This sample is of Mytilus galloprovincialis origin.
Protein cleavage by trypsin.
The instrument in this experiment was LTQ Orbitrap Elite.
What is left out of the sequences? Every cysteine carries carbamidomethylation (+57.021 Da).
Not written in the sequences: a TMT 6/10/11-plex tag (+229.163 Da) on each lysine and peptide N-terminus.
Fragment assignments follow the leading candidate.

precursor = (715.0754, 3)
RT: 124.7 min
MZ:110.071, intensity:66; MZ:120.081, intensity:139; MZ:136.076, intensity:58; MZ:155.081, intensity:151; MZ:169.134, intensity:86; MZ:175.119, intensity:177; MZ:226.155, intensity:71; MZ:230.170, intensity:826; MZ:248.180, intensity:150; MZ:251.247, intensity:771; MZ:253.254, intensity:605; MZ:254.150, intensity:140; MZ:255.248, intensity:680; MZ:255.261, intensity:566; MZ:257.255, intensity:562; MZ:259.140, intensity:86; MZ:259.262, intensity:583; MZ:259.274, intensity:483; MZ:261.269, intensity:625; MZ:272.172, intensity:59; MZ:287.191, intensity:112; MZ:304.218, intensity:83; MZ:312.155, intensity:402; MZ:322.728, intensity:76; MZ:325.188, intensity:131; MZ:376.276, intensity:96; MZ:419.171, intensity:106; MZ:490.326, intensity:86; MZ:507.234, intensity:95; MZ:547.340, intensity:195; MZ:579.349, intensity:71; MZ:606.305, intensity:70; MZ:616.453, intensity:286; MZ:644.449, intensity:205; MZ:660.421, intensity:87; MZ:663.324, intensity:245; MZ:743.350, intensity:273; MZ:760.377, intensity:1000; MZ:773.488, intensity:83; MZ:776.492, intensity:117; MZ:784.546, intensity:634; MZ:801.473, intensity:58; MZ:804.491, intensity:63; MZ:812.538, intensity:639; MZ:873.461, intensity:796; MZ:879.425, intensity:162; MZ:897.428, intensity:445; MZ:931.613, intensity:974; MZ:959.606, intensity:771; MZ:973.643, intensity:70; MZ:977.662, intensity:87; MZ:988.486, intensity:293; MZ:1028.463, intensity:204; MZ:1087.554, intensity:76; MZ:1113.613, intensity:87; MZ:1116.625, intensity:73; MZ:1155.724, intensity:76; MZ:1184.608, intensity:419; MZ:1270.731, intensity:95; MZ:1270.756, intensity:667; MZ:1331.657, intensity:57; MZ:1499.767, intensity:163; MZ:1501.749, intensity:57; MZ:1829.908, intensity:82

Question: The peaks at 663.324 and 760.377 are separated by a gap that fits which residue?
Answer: Peak-to-peak difference 97.053; matches proline (P), residue mass 97.053.

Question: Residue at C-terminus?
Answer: It is arginine (R).

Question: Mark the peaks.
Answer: immonium F (120.081), y1 (175.119), cleaved tag (230.170), PGV internal (254.150), y2-17 (259.140), b1 (287.191), PVD internal (312.155), b2^2 (322.728), PGVA internal (325.188), y3-17 (419.171), y4 (507.234), y5 (606.305), a2 (616.453), b2 (644.449), y6 (663.324), y7-17 (743.350), y7 (760.377), a4 (784.546), b4 (812.538), y8 (873.461), a5 (931.613), b5 (959.606), y9 (988.486), y10 (1087.554), b7 (1155.724), y11 (1184.608), b8 (1270.756), y14 (1499.767)

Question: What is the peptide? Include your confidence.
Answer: GKPAFPVDLPGVACTR
Estimated confidence: almost certain

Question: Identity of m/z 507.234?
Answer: m/z 507.234 corresponds to y4, i.e. the last 4 residues (ACTR), charge 1+.

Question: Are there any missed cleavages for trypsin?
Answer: None present.